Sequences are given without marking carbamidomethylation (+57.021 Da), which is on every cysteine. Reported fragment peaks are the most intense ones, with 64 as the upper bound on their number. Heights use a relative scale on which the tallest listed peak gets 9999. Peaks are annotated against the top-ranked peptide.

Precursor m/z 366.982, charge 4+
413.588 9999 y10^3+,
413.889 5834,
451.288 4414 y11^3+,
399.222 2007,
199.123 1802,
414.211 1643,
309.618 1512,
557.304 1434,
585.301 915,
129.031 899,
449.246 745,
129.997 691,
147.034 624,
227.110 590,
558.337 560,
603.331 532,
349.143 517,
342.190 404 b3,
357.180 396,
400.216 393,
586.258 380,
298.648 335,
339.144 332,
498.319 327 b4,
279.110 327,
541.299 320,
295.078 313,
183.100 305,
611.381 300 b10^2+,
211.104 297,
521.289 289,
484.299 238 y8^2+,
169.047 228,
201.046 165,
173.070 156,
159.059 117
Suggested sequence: LIDRPLRPLFPK (confidence 90%)
Modifications: none
Chemical formula: C70H117N19O15
Calculated monoisotopic mass: 1463.8977 Da
Explained intensity: 39%

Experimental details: Origin (species): Acidithiobacillus caldus. Recorded for this sample: material: planktonic cells. Cleavage enzyme: trypsin. Instrument of acquisition: LTQ Orbitrap Elite. Note that fragments of known charge are reported as if singly charged.